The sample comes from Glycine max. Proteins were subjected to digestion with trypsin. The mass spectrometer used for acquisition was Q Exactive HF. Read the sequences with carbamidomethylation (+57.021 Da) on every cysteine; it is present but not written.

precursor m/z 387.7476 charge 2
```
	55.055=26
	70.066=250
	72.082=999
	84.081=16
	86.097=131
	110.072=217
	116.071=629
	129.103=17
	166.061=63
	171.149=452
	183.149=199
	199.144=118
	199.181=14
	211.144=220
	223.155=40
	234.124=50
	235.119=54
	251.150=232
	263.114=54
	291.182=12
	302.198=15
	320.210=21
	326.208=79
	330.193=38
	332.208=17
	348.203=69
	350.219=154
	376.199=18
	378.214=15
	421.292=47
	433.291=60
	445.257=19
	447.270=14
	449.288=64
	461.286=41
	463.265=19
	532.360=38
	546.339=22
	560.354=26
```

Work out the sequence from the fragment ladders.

With m/z 387.7476 and charge 2+, the precursor has a neutral mass of 773.481 Da.

y series, C-terminal end first, starting from the mass of water plus a proton (19.018):
y1 116.071: +97.053 = P
y3 326.208: +210.137 = a gap that could be L/I + P
y4 463.265: +137.057 = H
Between the last y ion and the whole peptide (MH+): 311.22 = a gap, left open

b ladder as read from the N-terminus, with a proton (1.007) as the base:
b2 199.144: +198.137 = possibly V + V
b4 449.288: +250.144 = a gap that could be H + L/I
b5 546.339: +97.051 = P
MH+ - H2O - last b ion: 210.14 = a gap that could be L/I + P

Joining the ladders at b 199.144 and y 463.265: 113.09 = L/I
Joining the ladders at b 546.339 and y 116.071: 113.09 = L/I

Partial sequence: (198.137 Da)LHPLP. Each L may be isoleucine.

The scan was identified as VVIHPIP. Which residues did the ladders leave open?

198.137 = VV (calculated 198.137)
Calculated mass 773.480 Da; observed 773.481 Da.

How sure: 90%
Not ruled out: VVLHPIP (confidence 5%)
Assignments (best match):
| m/z | ion |
|---|---|
| 70.066 | immonium P |
| 72.082 | immonium V |
| 86.097 | immonium L/I |
| 110.072 | immonium H |
| 116.071 | y1 |
| 171.149 | a2 |
| 199.144 | b2 |
| 211.144 | y2-H2O |
| 223.155 | int. IH-CO |
| 235.119 | int. HP |
| 251.150 | int. IH |
| 326.208 | y3 |
| 348.203 | int. IHP |
| 350.219 | int. VIH |
| 421.292 | a4 |
| 445.257 | y4-H2O |
| 447.270 | int. VIHP |
| 449.288 | b4 |
| 461.286 | int. IHPI |
| 463.265 | y4 |
| 546.339 | b5 |